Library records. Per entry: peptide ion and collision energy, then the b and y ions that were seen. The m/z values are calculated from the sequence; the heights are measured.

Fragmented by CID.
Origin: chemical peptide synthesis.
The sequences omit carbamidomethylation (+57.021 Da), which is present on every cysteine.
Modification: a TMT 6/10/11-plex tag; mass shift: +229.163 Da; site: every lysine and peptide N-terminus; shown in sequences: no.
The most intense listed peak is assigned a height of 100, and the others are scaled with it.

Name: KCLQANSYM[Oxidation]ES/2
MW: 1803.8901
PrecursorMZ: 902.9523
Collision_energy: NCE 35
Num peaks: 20
382.128 4 y3
530.323 13 b5^2
545.191 3 y4
587.428 68 b1
630.860 63 b7^2
712.392 100 b8^2
746.266 4 y6
747.459 6 b2
785.910 43 b9^2
817.303 4 y7
850.431 67 b10^2
860.543 15 b3
945.362 2 y8
988.601 33 b4
1058.446 3 y9
1059.639 23 b5
1173.681 21 b6
1218.477 2 y10
1260.714 12 b7
1423.777 12 b8

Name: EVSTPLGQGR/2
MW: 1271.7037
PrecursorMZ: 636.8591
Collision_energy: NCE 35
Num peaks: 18
232.140 2 y2
359.213 82 b1
360.199 10 y3
364.706 4 y7^2
417.220 12 y4
458.281 51 b2
530.305 4 y5
545.313 36 b3
627.357 100 y6
646.361 52 b4
728.405 21 y7
743.414 2 b5
815.437 89 y8
856.498 52 b6
913.519 21 b7
914.505 100 y9
1041.578 21 b8
1098.599 20 b9

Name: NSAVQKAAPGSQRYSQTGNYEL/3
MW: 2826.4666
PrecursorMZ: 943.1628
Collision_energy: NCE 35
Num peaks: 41
344.213 5 b1
431.245 5 b2
502.282 12 b3
543.837 38 b6^2
579.356 55 b7^2
601.351 24 b4
614.874 100 b8^2
615.791 7 y10^2
691.911 5 b10^2
696.320 2 y6
729.409 10 b5
735.427 12 b11^2
799.457 5 b12^2
800.374 10 y14^2
835.892 2 y15^2
877.507 14 b13^2
911.411 7 y8
959.039 2 b14^2
1002.555 7 b15^2
1050.040 7 y17^2
1066.584 17 b16^2
1074.474 2 y9
1086.667 5 b6
1114.069 5 y18^2
1117.108 10 b17^2
1145.619 7 b18^2
1157.704 7 b7
1163.603 7 y19^2
1199.122 10 y20^2
1202.640 31 b19^2
1228.741 17 b8
1230.575 2 y10
1242.638 14 y21^2
1284.172 7 b20^2
1348.693 2 b21^2
1445.666 2 y12
1469.848 2 b11
1502.687 2 y13
1599.740 38 y14
1670.777 5 y15
1741.814 5 y16

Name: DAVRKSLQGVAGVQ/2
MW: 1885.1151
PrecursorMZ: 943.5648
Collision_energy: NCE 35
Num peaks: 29
345.197 9 b1
416.234 2 b2
515.303 3 b3
530.293 1 y6
614.893 3 b7^2
658.352 9 y7
671.404 3 b4
678.922 15 b8^2
686.417 2 y11^2
707.433 23 b9^2
735.951 3 y12^2
756.967 32 b10^2
771.436 59 y8
792.485 27 b11^2
820.996 66 b12^2
858.468 2 y9
870.530 100 b13^2
1028.662 1 b5
1115.694 1 b6
1215.726 3 y10
1228.778 8 b7
1356.836 3 b8
1371.827 2 y11
1413.858 2 b9
1512.926 3 b10
1541.932 6 y13
1583.963 1 b11
1640.985 1 b12
1740.053 1 b13